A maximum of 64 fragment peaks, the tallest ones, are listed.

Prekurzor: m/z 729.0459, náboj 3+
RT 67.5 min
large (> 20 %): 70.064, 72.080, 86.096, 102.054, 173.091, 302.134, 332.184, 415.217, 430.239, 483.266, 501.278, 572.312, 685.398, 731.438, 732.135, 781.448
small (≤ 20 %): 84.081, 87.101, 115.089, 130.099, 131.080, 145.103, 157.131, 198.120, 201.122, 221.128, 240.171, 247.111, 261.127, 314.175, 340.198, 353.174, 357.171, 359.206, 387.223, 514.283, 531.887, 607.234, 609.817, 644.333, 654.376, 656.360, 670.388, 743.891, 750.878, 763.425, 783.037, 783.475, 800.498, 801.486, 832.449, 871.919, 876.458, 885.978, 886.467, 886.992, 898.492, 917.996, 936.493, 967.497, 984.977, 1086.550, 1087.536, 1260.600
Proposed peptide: TAELPGLVGEYEQLLAAASPR - 99%
Molecular formula: C97H157N25O32 | Error: -12.2 ppm | Intensity explained: 50% | Cleavages seen: 10 of 20 | Measured neutral mass: 2184.116 Da | Order taken from the database: T1-A2, P5-V8, G9-E10, Y11-L14, S19-R21
Ions assigned: {"70.064": "immonium P", "72.080": "immonium V", "86.096": "immonium L/I", "102.054": "immonium E", "173.091": "b(2)", "302.134": "b(3)", "359.206": "y(3)", "387.223": "a(4)", "415.217": "b(4)", "430.239": "y(4)", "483.266": "y(5)-H2O", "501.278": "y(5)", "572.312": "y(6)", "609.817": "y(11)^2+", "685.398": "y(7)", "743.891": "y(14)-NH3^2+", "763.425": "b(8)-H2O", "781.448": "b(8)", "885.978": "y(17)^2+", "967.497": "b(10)"}

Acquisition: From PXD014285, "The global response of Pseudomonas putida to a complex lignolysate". Derived from Pseudomonas putida KT2440. Conditions of this sample: strain: KT2440; material: cell pellet; time: 10 hours. Enzymatic digestion was performed using trypsin. Acquisition was done on 6550 iFunnel Q-TOF LC/MS.